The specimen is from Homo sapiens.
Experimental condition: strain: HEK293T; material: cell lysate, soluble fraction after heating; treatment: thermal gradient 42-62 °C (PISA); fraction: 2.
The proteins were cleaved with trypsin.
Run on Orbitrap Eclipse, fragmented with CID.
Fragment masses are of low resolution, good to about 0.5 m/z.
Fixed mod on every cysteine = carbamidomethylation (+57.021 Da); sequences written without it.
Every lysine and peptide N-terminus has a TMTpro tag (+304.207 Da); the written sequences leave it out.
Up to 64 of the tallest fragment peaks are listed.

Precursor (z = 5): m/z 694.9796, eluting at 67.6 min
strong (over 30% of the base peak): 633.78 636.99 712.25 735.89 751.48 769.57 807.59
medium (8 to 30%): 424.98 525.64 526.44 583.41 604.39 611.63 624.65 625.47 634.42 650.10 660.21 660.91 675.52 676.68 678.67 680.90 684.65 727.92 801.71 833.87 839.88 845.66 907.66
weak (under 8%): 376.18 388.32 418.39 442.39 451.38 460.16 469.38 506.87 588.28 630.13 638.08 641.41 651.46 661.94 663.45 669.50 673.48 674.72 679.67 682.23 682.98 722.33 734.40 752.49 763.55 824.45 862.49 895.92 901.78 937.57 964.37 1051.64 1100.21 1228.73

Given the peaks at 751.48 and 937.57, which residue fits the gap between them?
A difference of 186.09 is observed; it matches tryptophan (W), residue mass 186.08.

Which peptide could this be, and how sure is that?
LGEM[+15.9949]WNNTAADDKQPYEKK - 99%

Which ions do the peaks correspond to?
636.99 → y5^2
735.89 → y11^3
712.25 → y10^3
807.59 → y13^3
769.57 → y12^3
633.78 → b8^2
751.48 → b4
845.66 → y14^3
583.41 → b7^2
604.39 → b3
907.66 → y15^3
937.57 → b5
1051.64 → b6
451.38 → y1
1100.21 → b14^2
418.39 → b1
669.50 → b9^2
752.49 → b4 isotope
506.87 → y3^2
442.39 → y2^2

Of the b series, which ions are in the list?
b1, b3, b4, b5, b6, b7, b8, b9 and b14.

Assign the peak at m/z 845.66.
For m/z 845.66, the assignment is y14^3: the last 14 residues (NNTAADDKQPYEKK), charge 3+.